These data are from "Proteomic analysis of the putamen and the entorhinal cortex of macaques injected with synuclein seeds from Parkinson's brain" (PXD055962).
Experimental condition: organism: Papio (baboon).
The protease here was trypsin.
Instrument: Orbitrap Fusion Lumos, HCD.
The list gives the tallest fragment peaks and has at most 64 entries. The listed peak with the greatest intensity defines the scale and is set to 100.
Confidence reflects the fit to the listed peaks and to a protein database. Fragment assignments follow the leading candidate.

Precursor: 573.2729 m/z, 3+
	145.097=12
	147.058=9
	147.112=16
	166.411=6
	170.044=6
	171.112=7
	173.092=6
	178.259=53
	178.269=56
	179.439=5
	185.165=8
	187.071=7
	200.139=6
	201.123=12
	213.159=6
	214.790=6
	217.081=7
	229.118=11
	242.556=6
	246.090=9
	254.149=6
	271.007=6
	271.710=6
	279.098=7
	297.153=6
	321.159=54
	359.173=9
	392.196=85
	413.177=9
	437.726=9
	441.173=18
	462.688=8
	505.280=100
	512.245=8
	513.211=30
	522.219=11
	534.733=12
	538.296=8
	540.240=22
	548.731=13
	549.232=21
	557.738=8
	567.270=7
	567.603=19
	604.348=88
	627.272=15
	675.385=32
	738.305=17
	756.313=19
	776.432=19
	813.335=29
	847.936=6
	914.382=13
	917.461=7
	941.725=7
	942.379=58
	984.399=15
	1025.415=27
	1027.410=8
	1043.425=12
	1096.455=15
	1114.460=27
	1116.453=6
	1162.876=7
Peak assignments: 147.112 y1 +K, 321.159 y2 +C[+71.0371], 392.196 y3 +A, 505.280 y4 +L, 604.348 y5 +V, 675.385 y6 +A, 776.432 y7 +T, 441.173 b4, 540.240 b5 +V, 627.272 b6 +S, 756.313 b7 +E, 813.335 b8 +G, 942.379 b9 +E, 1043.425 b10 +T, 522.219 b10(2+), 1114.460 b11 +A, 557.738 b11(2+), 738.305 b7-H2O, 462.688 b9-H2O(2+), 1025.415 b10-H2O, 513.211 b10-H2O(2+), 1096.455 b11-H2O, 548.731 b11-H2O(2+), 413.177 a4, 512.245 a5, 914.382 a9, 567.270 precursor-H2O(3+), 567.603 precursor-NH3(3+), 145.097 int(TA-CO), 171.112 int(AV), 173.092 int(TA), 185.165 int(VL-CO), 187.071 int(EG), 213.159 int(VL), 217.081 int(SE), 246.090 int(AC[+71.0371]), 359.173 int(LAC[+71.0371])
Potential peptides:
- SSEHVSEGETAVLAC[+71.0371]K - 80%
- something unlisted - 20%